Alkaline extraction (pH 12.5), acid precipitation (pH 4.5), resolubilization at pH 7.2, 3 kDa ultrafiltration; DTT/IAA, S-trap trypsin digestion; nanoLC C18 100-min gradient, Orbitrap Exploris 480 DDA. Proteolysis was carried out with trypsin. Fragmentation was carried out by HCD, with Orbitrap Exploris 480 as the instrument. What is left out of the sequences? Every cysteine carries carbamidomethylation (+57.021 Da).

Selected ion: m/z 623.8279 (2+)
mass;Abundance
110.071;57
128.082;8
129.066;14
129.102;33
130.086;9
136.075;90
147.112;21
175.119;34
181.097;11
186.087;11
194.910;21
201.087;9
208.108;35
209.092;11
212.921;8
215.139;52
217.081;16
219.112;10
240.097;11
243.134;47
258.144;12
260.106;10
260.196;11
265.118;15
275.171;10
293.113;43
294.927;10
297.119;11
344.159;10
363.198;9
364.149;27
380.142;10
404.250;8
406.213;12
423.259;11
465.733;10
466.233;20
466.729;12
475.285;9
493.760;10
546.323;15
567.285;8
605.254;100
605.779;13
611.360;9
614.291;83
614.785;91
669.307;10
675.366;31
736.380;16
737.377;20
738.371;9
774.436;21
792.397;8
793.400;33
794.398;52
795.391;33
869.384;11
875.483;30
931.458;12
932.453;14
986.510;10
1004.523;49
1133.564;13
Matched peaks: 147.112 is y1, 404.250 is y3, 475.285 is y4, 546.323 is y5, 675.366 is y6, 774.436 is y7, 875.483 is y8, 1004.523 is y9, 1133.564 is y10, 567.285 is y10++, 243.134 is b2, 129.102 is y1-H2O, 130.086 is y1-NH3, 258.144 is y2-H2O, 986.510 is y9-H2O, 493.760 is y9-H2O++, 215.139 is a2
Leading candidate: LEETVEAAKEK
How sure: very high, 99%
PTMs: none
Calculated monoisotopic mass: 1245.6452 Da
Precursor error: -3.2 ppm
Intensity explained: 26%
Cleavages seen: 9 of 10
Order taken from the database: K9-E10